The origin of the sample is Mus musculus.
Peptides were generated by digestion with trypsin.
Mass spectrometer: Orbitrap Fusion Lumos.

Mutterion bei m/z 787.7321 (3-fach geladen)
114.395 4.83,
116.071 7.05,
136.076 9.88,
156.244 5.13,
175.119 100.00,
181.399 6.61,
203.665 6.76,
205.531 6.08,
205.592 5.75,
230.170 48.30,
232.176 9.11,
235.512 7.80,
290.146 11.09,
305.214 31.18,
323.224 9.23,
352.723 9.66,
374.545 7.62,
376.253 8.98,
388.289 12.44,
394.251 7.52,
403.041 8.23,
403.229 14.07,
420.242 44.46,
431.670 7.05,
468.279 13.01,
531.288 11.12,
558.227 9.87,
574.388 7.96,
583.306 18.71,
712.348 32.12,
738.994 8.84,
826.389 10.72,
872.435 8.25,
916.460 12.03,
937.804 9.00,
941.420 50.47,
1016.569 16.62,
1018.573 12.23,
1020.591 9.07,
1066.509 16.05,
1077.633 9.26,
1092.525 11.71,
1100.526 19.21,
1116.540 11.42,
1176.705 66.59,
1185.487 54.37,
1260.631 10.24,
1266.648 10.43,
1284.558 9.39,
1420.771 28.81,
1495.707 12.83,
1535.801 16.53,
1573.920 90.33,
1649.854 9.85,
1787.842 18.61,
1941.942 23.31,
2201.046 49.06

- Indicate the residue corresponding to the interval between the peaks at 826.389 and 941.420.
  Delta = 115.031; match: aspartate (D) (residue mass 115.027).

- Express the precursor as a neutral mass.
  2360.174 Da. Working: subtract the proton mass 1.00728 from the m/z, then multiply by 3.

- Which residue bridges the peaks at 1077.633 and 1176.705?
  That is a gap of 99.072, so it matches valine (V) (residue mass 99.068).

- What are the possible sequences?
  (tmtpro)-DYENDEDVNK(tmtpro)QLDR, probability 0.99

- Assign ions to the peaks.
  * 136.076 = immonium Y
* 175.119 = y1
* 290.146 = y2
* 305.214 = intact tag
* 403.229 = y3
* 420.242 = b1
* 531.288 = y4
* 583.306 = b2
* 712.348 = b3
* 826.389 = b4
* 941.420 = b5
* 1077.633 = y6
* 1176.705 = y7
* 1185.487 = b7
* 1284.558 = b8
* 1420.771 = y9
* 1535.801 = y10
* 1649.854 = y11
* 1941.942 = y13

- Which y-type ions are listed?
  y1, y2, y3, y4, y6, y7, y9, y10, y11 and y13.

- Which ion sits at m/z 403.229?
  For m/z 403.229, the assignment is y3: the last 3 residues (LDR), charge 1+.

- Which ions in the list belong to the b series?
  b1, b2, b3, b4, b5, b7 and b8.

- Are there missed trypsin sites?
  It contains 1, located after K10.